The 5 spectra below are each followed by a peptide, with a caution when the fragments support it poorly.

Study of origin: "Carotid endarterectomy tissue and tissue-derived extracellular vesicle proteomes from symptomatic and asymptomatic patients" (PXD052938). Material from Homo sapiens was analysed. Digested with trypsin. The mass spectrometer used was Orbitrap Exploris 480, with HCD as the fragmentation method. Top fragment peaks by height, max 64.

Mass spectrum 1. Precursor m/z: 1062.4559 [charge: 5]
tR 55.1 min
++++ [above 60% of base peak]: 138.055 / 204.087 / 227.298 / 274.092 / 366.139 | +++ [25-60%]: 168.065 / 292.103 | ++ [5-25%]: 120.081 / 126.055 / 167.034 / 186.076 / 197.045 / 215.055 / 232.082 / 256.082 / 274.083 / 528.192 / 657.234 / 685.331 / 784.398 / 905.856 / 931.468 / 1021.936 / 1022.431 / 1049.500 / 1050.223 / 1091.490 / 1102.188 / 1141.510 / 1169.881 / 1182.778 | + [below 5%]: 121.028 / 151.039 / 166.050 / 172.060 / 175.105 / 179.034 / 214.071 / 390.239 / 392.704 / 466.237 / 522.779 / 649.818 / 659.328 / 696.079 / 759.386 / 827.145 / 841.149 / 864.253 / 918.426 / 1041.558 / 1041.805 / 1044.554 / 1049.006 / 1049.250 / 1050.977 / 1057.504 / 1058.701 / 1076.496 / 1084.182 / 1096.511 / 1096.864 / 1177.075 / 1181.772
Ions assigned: 649.818: y11++; 685.331: b6+; 784.398: b7+; 392.704: b7++; 931.468: b8+; 466.237: b8++; 1044.554: b9+; 522.779: b9++; 659.328: b12++; 759.386: b14++; 138.055: HexNAc fragment oxonium; 168.065: HexNAc-2H2O oxonium; 186.076: HexNAc-H2O oxonium; 204.087: HexNAc oxonium; 274.092: NeuAc-H2O oxonium; 292.103: NeuAc oxonium; 366.139: HexHexNAc oxonium; 528.192: Hex2HexNAc oxonium; 657.234: HexHexNAcNeuAc oxonium; 1102.188: Y1+++; 1169.881: Y2+++; 1049.250: precursor-CH4SO^5; 120.081: imm(F)
Best hit: HAELSFVFLTDGVTGN[+2204.7724]DSLHESAHSM[+15.9949]RK selected as M+2 [fairly high]

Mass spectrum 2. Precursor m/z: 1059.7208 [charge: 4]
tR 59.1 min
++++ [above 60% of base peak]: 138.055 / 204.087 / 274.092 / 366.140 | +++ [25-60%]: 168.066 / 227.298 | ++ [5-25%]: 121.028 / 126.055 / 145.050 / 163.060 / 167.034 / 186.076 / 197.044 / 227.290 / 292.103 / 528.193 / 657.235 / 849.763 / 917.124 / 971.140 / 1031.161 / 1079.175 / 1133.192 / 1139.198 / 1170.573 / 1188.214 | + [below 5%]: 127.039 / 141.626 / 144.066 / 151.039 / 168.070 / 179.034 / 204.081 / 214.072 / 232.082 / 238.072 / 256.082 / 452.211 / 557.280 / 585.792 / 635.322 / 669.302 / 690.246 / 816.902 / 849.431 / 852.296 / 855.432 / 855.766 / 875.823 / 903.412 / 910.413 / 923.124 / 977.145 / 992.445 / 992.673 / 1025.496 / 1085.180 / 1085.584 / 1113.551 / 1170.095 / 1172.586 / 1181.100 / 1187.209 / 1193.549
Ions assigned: 669.302: y5+; 903.412: y7+; 452.211: y7++; 1113.551: y9+; 557.280: y9++; 1170.573: y10+; 585.792: y10++; 635.322: y11++; 849.431: y15++; 138.055: HexNAc fragment oxonium; 144.066: HexNAc fragment oxonium; 168.066: HexNAc-2H2O oxonium; 186.076: HexNAc-H2O oxonium; 204.087: HexNAc oxonium; 274.092: NeuAc-H2O oxonium; 292.103: NeuAc oxonium; 366.140: HexHexNAc oxonium; 528.193: Hex2HexNAc oxonium; 657.235: HexHexNAcNeuAc oxonium; 855.432: Y1+++; 923.124: Y2+++; 977.145: Y3+++; 1031.161: Y4+++; 1085.180: Y5+++; 1181.100: Y0++; 855.766: Y1+++ isotope
Best hit: QPQPN[+1872.6505]VSELVVGPLPHPSYM[+15.9949]R selected as M+2 [fairly high]

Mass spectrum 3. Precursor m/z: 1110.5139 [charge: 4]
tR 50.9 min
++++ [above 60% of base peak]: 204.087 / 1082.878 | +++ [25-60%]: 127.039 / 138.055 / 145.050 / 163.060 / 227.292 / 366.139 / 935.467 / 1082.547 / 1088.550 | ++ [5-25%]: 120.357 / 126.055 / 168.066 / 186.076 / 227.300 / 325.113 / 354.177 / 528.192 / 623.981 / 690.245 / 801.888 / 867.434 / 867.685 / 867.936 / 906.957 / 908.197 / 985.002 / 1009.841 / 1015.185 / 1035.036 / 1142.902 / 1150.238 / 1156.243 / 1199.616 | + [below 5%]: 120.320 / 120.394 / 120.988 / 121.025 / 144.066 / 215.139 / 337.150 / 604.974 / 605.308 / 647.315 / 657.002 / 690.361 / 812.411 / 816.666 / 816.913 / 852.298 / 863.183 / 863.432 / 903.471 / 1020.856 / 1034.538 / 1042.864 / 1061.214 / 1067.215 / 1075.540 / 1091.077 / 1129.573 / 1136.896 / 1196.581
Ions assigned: 801.888: y13++; 906.957: y15++; 604.974: y15+++; 935.467: y16++; 623.981: y16+++; 985.002: y17++; 657.002: y17+++; 1034.538: y18++; 1091.077: y19++; 354.177: b3+; 903.471: y16-CH4SO++; 337.150: b3-NH3+; 647.315: b6-NH3+; 1075.540: b10-NH3+; 138.055: HexNAc fragment oxonium; 144.066: HexNAc fragment oxonium; 168.066: HexNAc-2H2O oxonium; 186.076: HexNAc-H2O oxonium; 204.087: HexNAc oxonium; 366.139: HexHexNAc oxonium; 528.192: Hex2HexNAc oxonium; 816.666: Y1++++; 867.434: Y2++++; 1020.856: Y0+++; 1088.550: Y1+++; 1156.243: Y2+++; 605.308: y15+++ isotope; 816.913: Y1++++ isotope; 867.685: Y2++++ isotope; 867.936: Y2++++ 2nd isotope
Best hit: QPQPNVSELVVGPLPHPSYM[+15.9949]RDVTVER carrying about 1378 Da of N-glycan of unsettled composition [fairly high]

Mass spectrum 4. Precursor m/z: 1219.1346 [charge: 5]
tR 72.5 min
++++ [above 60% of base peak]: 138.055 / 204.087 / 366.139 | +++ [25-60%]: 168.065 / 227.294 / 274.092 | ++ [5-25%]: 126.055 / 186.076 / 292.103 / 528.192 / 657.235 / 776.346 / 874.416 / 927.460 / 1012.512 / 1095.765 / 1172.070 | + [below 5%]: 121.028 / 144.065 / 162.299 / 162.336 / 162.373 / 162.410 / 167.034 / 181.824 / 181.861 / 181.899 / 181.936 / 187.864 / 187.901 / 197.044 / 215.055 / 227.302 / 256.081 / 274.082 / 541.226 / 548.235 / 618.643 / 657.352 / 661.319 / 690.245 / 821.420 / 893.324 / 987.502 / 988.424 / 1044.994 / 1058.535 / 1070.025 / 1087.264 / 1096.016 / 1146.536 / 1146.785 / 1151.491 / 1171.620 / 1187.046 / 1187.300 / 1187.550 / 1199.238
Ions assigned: no assignments
Best hit: unassigned

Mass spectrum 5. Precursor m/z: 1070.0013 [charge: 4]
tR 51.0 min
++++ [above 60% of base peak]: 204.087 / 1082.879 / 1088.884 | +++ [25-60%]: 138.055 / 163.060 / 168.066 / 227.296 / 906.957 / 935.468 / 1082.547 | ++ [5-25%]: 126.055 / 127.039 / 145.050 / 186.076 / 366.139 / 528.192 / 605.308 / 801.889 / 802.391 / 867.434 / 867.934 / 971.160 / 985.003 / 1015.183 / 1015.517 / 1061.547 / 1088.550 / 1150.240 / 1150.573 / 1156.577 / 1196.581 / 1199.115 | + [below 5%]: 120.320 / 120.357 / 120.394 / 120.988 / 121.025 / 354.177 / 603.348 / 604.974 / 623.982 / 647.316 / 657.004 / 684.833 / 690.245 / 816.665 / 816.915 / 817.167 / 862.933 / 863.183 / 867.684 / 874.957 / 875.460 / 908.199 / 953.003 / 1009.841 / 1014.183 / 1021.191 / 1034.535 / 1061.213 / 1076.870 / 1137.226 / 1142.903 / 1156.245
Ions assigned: 603.348: y5+; 684.833: y11++; 801.889: y13++; 906.957: y15++; 604.974: y15+++; 935.468: y16++; 623.982: y16+++; 985.003: y17++; 657.004: y17+++; 1034.535: y18++; 1199.115: y21++; 354.177: b3+; 874.957: y15-CH4SO++; 953.003: y17-CH4SO++; 647.316: b6-NH3+; 138.055: HexNAc fragment oxonium; 168.066: HexNAc-2H2O oxonium; 186.076: HexNAc-H2O oxonium; 204.087: HexNAc oxonium; 366.139: HexHexNAc oxonium; 528.192: Hex2HexNAc oxonium; 816.665: Y1++++; 867.434: Y2++++; 1088.550: Y1+++; 1156.245: Y2+++; 605.308: y15+++ isotope; 802.391: y13++ isotope; 816.915: Y1++++ isotope; 817.167: Y1++++ 2nd isotope; 867.684: Y2++++ isotope; 867.934: Y2++++ 2nd isotope; 875.460: y15-CH4SO++ isotope; 1088.884: Y1+++ isotope; 1156.577: Y2+++ isotope
Best hit: QPQPNVSELVVGPLPHPSYM[+15.9949]RDVTVER with an N-glycan of about 1216 Da, composition not settled [fairly high]